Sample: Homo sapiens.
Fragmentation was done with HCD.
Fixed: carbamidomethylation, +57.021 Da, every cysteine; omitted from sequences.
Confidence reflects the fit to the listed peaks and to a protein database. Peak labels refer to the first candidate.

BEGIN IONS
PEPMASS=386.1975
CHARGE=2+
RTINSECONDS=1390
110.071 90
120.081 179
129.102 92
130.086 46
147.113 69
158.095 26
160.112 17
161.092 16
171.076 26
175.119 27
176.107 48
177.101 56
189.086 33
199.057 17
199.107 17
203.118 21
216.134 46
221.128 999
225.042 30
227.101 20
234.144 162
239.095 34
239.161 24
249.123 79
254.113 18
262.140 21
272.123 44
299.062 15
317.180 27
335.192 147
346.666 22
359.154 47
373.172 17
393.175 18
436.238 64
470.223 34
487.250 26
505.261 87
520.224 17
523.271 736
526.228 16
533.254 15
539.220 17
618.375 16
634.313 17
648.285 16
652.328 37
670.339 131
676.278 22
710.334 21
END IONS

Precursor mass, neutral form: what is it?
770.380 Da, from (m/z − 1.00728) × 2.

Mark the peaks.
Imm-F 120.081, y1-H2O 129.102, y1-NH3 130.086, y1 147.113, internal-ST-CO 161.092, internal-ST-H2O 171.076, internal-ST 189.086, y2-H2O 216.134, a2 221.128, y2 234.144, b2 249.123, y5++ 262.140, y3-H2O 317.180, y3 335.192, y4 436.238, y5-H2O 505.261, y5 523.271, y6-H2O 652.328, y6 670.339

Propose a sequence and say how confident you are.
  TFSTTSK: 99%

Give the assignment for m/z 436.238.
For m/z 436.238, the assignment is y4: the last 4 residues (TTSK), charge 1+.

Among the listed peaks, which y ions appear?
y1, y2, y3, y4, y5 and y6.